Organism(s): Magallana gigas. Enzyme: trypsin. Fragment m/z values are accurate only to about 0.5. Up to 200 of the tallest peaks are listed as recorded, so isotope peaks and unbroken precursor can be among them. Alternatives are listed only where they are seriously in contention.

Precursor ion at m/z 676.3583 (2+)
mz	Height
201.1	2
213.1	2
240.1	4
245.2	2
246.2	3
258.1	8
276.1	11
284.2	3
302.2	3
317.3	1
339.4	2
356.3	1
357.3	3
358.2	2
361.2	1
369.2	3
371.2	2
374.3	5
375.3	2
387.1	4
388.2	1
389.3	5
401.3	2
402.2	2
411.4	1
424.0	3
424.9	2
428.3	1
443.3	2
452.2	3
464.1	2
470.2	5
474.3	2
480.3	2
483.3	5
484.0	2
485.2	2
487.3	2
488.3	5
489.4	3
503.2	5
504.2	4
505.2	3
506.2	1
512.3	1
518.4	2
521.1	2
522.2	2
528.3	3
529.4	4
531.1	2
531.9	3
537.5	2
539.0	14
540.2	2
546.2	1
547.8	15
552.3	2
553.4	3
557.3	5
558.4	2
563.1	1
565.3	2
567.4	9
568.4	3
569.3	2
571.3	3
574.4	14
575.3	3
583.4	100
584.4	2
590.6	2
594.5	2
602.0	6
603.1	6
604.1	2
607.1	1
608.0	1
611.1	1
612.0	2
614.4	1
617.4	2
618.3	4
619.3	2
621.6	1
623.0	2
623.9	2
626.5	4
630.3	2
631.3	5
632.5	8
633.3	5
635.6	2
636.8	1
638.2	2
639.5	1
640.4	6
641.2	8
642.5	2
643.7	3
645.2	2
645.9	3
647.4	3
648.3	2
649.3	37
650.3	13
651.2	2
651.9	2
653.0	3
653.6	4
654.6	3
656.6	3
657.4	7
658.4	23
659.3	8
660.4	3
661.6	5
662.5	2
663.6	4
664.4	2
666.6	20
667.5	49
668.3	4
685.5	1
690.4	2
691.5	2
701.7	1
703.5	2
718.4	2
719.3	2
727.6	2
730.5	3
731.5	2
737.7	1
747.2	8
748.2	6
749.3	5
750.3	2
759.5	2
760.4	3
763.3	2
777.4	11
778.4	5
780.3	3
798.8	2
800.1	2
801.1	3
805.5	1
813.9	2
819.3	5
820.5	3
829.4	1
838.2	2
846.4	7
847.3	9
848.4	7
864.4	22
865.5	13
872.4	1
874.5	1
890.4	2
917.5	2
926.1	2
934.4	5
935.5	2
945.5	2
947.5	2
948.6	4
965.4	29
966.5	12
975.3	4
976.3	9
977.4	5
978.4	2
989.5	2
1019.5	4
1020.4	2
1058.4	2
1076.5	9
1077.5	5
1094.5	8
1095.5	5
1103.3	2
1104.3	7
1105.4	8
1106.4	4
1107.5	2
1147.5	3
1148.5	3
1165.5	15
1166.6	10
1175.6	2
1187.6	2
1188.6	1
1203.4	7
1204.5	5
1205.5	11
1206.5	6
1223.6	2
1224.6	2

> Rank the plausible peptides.
SVAETSKPYLEK
ID confidence: 99%

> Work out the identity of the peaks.
y10^2 (583.4), prec-H2O^2 (667.5), y5 (649.3), y8 (965.4), y7 (864.4), y9^2 (547.8), y10 (1165.5), b10^2 or y9-H2O^2 (539.0), y10-H2O^2 (574.4), y5 isotope (650.3), y7 isotope (865.5), y8 isotope (966.5), y2 (276.1), y6 (777.4), b11 (1205.5), y10 isotope (1166.6), b10 (1076.5), y7-NH3 (847.3), y9 (1094.5), y7-H2O (846.4), b11 isotope (1206.5), y9 isotope (1095.5), b5-H2O (470.2), b6-H2O (557.3), y6 isotope (778.4), b4 (387.1), b3-H2O (240.1), y6-NH3 (760.4), y10-NH3 (1148.5), y10-H2O (1147.5), b11-H2O (1187.6), y4 (552.3), y3-H2O (371.2), b6-H2O isotope (558.4), b4 isotope (388.2)

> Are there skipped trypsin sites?
No missed cleavages.

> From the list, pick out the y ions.
y2, y4, y5, y6, y7, y8, y9 and y10.

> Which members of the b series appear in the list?
b4, b10 and b11.